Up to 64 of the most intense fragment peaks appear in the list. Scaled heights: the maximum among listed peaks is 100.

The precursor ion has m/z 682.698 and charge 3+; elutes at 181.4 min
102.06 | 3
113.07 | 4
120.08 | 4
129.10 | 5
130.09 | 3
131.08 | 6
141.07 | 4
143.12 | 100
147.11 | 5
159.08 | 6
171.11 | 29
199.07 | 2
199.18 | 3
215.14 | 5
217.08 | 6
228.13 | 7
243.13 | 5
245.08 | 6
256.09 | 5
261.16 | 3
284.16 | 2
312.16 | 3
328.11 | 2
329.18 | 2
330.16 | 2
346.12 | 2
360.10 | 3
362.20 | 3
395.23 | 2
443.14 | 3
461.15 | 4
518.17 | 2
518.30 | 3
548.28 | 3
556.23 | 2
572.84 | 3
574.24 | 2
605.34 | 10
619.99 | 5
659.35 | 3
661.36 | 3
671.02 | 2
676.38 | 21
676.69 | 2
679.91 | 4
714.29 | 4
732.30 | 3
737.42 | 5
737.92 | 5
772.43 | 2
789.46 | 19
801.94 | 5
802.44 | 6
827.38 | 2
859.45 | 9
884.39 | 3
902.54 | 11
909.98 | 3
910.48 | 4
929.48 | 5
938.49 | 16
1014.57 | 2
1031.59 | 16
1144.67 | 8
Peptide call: GLGTDEDTLIEILASRTNK, very high, 99%
Modifications: none
Elemental formula: C86H148N24O33
Bond coverage: 16 of 18
Protein: Annexin A1 (ANXA1, P04083)
Location: 129-147
Measured neutral mass: 2045.072 Da
Stretches of unproven order: G1-L2, T8-L9
Peak labels:
mz,ion
102.06,imm. E
129.10,y1-H2O
130.09,y1-NH3
131.08,y2²⁺
141.07,int(GT-H2O)
143.12,a2
147.11,y1
159.08,int(GT)
171.11,b2
199.07,int(TD-H2O)
215.14,int(TL)
217.08,int(TD)
228.13,b3
243.13,int(IE)
245.08,int(DE)
261.16,y2
312.16,int(DTL-H2O)
328.11,int(TDE-H2O)
329.18,b4
330.16,int(DTL)
346.12,int(TDE)
360.10,int(DED)
362.20,y3
395.23,y7²⁺
461.15,int(TDED)
518.30,y4
572.84,y10²⁺
605.34,y5
659.35,y6-NH3
676.38,y6
676.69,parent-H2O³⁺
679.91,y12²⁺
737.42,y13²⁺
737.92,y13²⁺ M+1
772.43,y7-NH3
789.46,y7
801.94,y14²⁺
802.44,y14²⁺ M+1
859.45,y15²⁺
884.39,b9-H2O
902.54,y8
909.98,y16²⁺
910.48,y16²⁺ M+1
929.48,y17-H2O²⁺
938.49,y17²⁺
1031.59,y9
1144.67,y10

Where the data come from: Species sampled: Homo sapiens. The sample: method: Q Exactive, LC-MS/MS. The protease here was trypsin. Peptides were fragmented with HCD.